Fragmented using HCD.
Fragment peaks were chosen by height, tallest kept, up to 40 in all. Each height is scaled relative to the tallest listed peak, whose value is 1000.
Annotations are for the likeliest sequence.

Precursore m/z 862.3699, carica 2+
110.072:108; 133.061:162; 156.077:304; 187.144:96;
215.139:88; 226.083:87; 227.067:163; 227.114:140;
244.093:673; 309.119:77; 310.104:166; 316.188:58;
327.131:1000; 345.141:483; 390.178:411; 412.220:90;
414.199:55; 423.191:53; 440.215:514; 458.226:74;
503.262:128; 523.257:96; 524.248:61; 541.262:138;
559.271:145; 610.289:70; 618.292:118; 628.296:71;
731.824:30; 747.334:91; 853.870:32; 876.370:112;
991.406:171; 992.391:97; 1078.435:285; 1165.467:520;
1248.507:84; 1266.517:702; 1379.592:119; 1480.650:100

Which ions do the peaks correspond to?
m/z 110.07: Imm-H
m/z 156.08: y1
m/z 187.14: internal TL-CO
m/z 215.14: internal TL
m/z 226.08: b2-H2O
m/z 227.07: b2-NH3
m/z 227.11: y2
m/z 244.09: b2
m/z 316.19: internal TLT
m/z 327.13: b3-H2O
m/z 345.14: b3
m/z 390.18: y3
m/z 440.22: b4-H2O
m/z 458.23: b4
m/z 503.26: y4
m/z 541.26: b5-H2O
m/z 559.27: b5
m/z 618.29: y5
m/z 628.30: b6-H2O
m/z 731.82: y13-H2O^2
m/z 747.33: y6
m/z 876.37: y7
m/z 991.41: y8
m/z 1078.44: y9
m/z 1165.47: y10
m/z 1248.51: y11-H2O
m/z 1266.52: y11
m/z 1379.59: y12
m/z 1480.65: y13

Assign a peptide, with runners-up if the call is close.
  DQTLTSSDEEDIYAH: very strong

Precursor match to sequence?
The m/z calculates to 862.3683, so the error is +1.9 ppm.

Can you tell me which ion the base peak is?
At m/z 327.131 the ion is b3-H2O, which denotes the first 3 residues (DQT), charge 1+ after loss of water.

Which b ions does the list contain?
b2, b3, b4 and b5.